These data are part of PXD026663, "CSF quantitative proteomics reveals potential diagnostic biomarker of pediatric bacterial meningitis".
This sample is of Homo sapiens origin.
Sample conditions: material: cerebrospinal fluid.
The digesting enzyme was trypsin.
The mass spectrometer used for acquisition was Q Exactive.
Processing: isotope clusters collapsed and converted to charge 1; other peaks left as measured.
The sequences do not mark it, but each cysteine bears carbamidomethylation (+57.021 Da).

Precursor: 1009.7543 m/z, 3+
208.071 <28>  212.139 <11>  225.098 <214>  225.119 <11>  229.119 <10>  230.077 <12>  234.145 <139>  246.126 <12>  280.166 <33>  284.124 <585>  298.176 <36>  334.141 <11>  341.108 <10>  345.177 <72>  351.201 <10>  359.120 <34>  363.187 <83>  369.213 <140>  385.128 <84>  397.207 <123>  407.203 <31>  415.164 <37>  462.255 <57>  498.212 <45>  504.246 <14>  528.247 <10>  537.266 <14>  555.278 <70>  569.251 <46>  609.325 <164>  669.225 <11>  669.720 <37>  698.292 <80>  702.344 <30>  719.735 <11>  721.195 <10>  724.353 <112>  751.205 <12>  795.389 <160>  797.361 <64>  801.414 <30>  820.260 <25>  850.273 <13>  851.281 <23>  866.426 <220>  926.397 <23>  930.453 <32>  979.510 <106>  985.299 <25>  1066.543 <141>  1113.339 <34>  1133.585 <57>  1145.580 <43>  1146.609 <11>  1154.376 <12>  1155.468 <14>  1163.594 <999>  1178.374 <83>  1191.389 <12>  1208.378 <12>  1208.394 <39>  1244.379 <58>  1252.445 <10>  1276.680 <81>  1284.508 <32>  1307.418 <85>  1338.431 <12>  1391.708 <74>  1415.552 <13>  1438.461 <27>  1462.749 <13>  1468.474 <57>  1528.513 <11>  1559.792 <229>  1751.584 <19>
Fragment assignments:
y(2) +SK 234.145
y(3) +E 363.187
y(4) +V 462.255
y(5) +F 609.325
y(6) +D 724.353
y(7) +A 795.389
y(8) +A 866.426
y(9) +L 979.510
y(10) +S 1066.543
y(11) +P 1163.594
y(12) +L 1276.680
y(13) +D 1391.708
y(14) +A 1462.749
y(15) +P 1559.792
b(2) +SH 225.098
b(3) +C 385.128
b(4) +I 498.212
b(5) +A 569.251
b(6) +E 698.292
b(7) +V 797.361
b(8) +E 926.397
b(10) +ND(fe) 1208.378
b(11)++ +E 669.225
b(12) +M 1468.474
b(15) +PAD 1751.584
y(3)-H2O 345.177
y(11)-H2O 1145.580
int EV 229.119
int LPS-H2O 280.166
int PAD 284.124
int LPS 298.176
int ADF 334.141
int PSLA 369.213
int PADL 397.207
int MPAD 415.164
int PSLAAD 555.278
Top candidate: SHCIAEVENDEMPADLPSLAADFVESK, carrying an iron(III) ion in place of three protons (+52.911 Da) at an undetermined site (prob. 90%)
Source protein: Albumin (ALB, P02768) | Residues: 311-337 | Species: Homo sapiens | Neutral mass: 3026.241 Da